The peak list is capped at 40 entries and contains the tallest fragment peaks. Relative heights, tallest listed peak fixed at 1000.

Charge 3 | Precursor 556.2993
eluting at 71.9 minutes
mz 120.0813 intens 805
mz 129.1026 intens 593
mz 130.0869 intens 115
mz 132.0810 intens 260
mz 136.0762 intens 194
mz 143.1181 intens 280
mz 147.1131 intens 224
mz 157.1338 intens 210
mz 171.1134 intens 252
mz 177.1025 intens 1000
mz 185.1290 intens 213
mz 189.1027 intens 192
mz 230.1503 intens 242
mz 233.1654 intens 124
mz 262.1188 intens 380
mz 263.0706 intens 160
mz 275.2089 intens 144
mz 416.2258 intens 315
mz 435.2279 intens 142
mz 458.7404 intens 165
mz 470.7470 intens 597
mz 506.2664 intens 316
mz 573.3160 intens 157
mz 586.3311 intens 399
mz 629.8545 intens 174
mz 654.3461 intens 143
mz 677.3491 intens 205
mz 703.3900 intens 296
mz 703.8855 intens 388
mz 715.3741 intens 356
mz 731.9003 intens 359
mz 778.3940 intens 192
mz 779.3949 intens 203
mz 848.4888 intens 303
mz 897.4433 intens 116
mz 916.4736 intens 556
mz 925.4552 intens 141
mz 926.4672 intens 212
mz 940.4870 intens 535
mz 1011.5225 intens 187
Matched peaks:
- immonium F, 120.08
- y1-H2O, 129.10
- y1-NH3, 130.09
- y1, 147.11
- a1, 177.10
- b2, 262.12
- y2, 275.21
- b7-NH3(2+), 416.23
- y8(2+), 458.74
- y10(2+), 573.32
- y11(2+), 629.85
- y12(2+), 703.39
- y12(2+) iso1, 703.89
- y13(2+), 731.90
- y8, 916.47
Peptide matches:
1) (+57.02)-FGFITKPAETQDKK, likely, 75%
2) something else, long shot, 25%
Measured neutral mass: 1665.876 Da

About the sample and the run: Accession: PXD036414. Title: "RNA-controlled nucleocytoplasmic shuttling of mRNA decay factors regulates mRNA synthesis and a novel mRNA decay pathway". Species of origin: Saccharomyces cerevisiae. Recorded for this sample: treatment: anti-FLAG pull-down (bait Xrn1-FLAG); extract: SDS-PAGE in-gel tryptic digest. The proteins were cleaved with trypsin. Instrument: Q Exactive, HCD.